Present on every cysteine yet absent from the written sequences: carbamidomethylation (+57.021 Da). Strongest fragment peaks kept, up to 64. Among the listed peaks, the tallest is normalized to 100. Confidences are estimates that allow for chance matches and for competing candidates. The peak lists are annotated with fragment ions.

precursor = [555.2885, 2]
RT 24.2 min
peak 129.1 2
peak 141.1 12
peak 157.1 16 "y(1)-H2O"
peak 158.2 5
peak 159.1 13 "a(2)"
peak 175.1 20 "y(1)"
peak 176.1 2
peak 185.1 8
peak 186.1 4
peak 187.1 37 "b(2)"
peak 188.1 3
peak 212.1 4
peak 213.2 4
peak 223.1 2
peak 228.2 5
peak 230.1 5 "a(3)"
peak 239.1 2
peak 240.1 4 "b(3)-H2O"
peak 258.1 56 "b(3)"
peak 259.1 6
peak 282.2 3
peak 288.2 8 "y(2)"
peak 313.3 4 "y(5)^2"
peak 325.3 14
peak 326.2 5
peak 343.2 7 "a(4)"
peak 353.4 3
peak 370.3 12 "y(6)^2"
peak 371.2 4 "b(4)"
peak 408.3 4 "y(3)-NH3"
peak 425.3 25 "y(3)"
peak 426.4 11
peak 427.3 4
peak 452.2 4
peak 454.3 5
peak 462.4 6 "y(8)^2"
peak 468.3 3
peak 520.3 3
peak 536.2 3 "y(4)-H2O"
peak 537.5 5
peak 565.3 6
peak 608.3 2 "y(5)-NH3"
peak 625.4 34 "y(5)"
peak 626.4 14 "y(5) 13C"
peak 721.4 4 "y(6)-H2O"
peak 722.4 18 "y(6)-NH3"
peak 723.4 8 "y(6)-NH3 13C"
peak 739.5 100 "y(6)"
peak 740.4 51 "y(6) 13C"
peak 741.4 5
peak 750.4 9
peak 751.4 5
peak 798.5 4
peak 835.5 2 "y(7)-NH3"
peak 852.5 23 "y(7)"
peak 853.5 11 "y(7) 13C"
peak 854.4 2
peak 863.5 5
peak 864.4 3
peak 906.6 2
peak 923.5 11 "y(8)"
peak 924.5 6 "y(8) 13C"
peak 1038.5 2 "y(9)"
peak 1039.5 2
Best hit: ADAINAEHIR - almost certain, 99%
Mods: none
Formula: C46H76N16O16
Theoretical neutral mass: 1108.5625 Da
Explained intensity: 76%
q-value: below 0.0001
Species: Mycolicibacterium smegmatis
Observed mass: 1108.562 Da

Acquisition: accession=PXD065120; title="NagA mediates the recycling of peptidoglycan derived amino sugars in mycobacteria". Biological source: Mycolicibacterium smegmatis. The sample: material: whole cells; medium: Middlebrook 7H9; time: mid-exponential phase (OD600 0.8); genotype: wild type. For digestion, trypsin was used. What were the spectra measured on? Orbitrap Fusion. Low-resolution MS/MS; allow 0.5 m/z on fragment masses.